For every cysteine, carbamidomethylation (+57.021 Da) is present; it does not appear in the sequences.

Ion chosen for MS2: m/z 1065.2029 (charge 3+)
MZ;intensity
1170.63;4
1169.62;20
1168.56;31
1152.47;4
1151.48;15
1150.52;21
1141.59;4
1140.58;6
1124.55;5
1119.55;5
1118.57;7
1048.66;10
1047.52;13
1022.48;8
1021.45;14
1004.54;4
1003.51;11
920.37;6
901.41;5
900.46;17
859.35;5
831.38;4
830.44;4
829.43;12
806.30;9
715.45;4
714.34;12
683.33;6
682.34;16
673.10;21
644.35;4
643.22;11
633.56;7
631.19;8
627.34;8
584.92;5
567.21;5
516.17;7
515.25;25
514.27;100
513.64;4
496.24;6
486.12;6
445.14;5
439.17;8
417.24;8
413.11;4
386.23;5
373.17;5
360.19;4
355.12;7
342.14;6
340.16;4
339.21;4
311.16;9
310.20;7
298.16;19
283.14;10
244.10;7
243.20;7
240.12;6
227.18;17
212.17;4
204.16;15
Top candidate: [Gln->pyro-Glu]-QVVPVHYNTFPVIEQDPEAFADSLPGGVGK (99%)
Formula: C147H217N35O45
Calculated monoisotopic mass: 3192.5768 Da
Intensity explained: 66%
Bond coverage: 17 of 29
Neutral mass: 3192.587 Da
Order not fixed by the main ion series: Q1-V3, P4-H6, P11-D16, P17-E18, G27-V28, G29-K30
Assigned peaks: 204.16 = y(2)+, 310.20 = b(3)+, 342.14 = y(4)-H2O+, 360.19 = y(4)+, 417.24 = y(5)+, 496.24 = y(6)-H2O+, 514.27 = y(6)+, 515.25 = y(6)+ iso1, 627.34 = y(7)+, 643.22 = b(6)+, 644.35 = b(6)+ iso1, 673.10 = y(14)++, 714.34 = y(8)+, 715.45 = y(8)+ iso1, 806.30 = b(7)+, 829.43 = y(9)+, 830.44 = y(9)+ iso1, 900.46 = y(10)+, 901.41 = y(10)+ iso1, 920.37 = b(8)+, 1003.51 = b(9)-H2O+, 1004.54 = b(9)-H2O+ iso1, 1021.45 = b(9)+, 1022.48 = b(9)+ iso1, 1047.52 = y(11)+, 1048.66 = y(11)+ iso1, 1118.57 = y(12)+, 1119.55 = y(12)+ iso1, 1140.58 = a(10)+, 1150.52 = b(10)-H2O+, 1168.56 = b(10)+, 1169.62 = b(10)+ iso1

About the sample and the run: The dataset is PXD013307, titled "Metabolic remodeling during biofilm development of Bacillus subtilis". Source organism: Bacillus subtilis subsp. subtilis NCIB 3610 = ATCC 6051 = DSM 10. Conditions of this sample: strain: NCIB 3610; material: pellicle biofilm cells; time: 28 h. enzyme=trypsin. The experiment used HCD for fragmentation. Fragments were measured at unit resolution, so match them within 0.5 m/z.